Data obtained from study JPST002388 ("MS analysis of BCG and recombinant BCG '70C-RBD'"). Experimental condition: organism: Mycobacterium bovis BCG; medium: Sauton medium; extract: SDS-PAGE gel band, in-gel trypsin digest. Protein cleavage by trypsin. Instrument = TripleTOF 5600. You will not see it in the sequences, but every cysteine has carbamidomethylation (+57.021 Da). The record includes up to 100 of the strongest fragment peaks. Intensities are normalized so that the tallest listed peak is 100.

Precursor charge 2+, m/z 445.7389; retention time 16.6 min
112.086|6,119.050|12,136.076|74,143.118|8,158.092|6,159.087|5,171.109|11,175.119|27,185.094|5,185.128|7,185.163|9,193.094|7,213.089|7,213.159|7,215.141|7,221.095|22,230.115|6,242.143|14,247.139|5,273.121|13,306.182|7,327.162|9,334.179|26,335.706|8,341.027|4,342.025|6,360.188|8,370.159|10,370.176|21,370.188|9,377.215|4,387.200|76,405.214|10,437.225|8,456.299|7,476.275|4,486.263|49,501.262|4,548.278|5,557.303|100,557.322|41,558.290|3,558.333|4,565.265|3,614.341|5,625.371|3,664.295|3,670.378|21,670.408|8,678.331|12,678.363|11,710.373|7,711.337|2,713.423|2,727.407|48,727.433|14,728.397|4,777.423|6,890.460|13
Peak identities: 175.119 y1 +R, 387.200 y3 +PD, 486.263 y4 +V, 557.303 y5 +A, 670.378 y6 +I, 335.706 y6(2+), 727.407 y7 +G, 221.095 b2 +YG, 334.179 b3 +I, 405.214 b4 +A, 158.092 y1-NH3, 273.121 y2-NH3, 370.176 y3-NH3, 710.373 y7-NH3, 193.094 a2, 306.182 a3, 377.215 a4, 437.225 precursor-NH3(2+), 143.118 GI-CO internal, 171.109 GI internal, 185.094 PD-CO internal, 185.128 IA internal, 213.089 PD internal, 112.086 imm(R-NH3), 136.076 imm(Y)
Sequence: YGIAVPDR
Estimated probability: 99%
Other possibilities: n/a
Modified residues: none
Formula: C40H63N11O12